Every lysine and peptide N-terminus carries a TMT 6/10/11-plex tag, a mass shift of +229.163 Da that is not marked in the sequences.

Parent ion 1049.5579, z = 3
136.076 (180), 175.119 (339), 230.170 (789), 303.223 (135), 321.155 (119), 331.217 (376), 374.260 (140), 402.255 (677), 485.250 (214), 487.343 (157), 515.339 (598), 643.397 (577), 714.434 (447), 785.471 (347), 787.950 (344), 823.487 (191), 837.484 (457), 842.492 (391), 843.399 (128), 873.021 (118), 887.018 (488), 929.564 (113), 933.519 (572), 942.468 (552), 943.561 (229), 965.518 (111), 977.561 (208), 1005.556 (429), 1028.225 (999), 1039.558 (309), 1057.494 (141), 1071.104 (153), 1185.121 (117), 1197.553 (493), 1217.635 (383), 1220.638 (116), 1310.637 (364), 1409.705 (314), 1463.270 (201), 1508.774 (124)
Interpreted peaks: 136.076 (imm Y), 175.119 (y1), 230.170 (whole tag), 303.223 (a1), 321.155 (y2-NH3), 331.217 (b1), 374.260 (a2), 402.255 (b2), 485.250 (y3), 487.343 (a3), 515.339 (b3), 643.397 (b4), 714.434 (b5), 785.471 (b6), 787.950 (b11²⁺), 837.484 (b12²⁺), 842.492 (b7), 843.399 (y7), 887.018 (b13²⁺), 933.519 (y15-CH4SO²⁺), 942.468 (y8), 943.561 (b14²⁺), 965.518 (y15²⁺), 977.561 (a8), 1005.556 (b8), 1028.225 (p-CH4SO³⁺), 1057.494 (y9), 1197.553 (y11-CH4SO), 1217.635 (b10), 1310.637 (y12-CH4SO), 1409.705 (y13-CH4SO), 1508.774 (y14-CH4SO)
Top hit: TAIQAAGYPDKVVIGM[Oxidation]DVAASEFYR
Confidence in the match: confident
Molecular formula: C136[13C]8H226N32[15N]2O42S
Calculated monoisotopic mass: 3145.6524 Da
Error: -0.2 ppm
Matched intensity: 90%
Backbone bonds with an ion: 18 of 24
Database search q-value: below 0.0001
Protein's organism: Equus caballus
Order taken from the database: P9-D10, G15-M16, A19-E22, F23-Y24

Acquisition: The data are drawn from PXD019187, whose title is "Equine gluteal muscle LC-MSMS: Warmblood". organism=Equus caballus. Recorded for this sample: strain: Warmblood; material: gluteus medius muscle; mixed groups: myofibrillar myopathy and control horses in one TMT10 set; extract: RIPA buffer protein extract, tryptic peptides. Peptides were generated by digestion with trypsin. Instrument used: Q Exactive HF.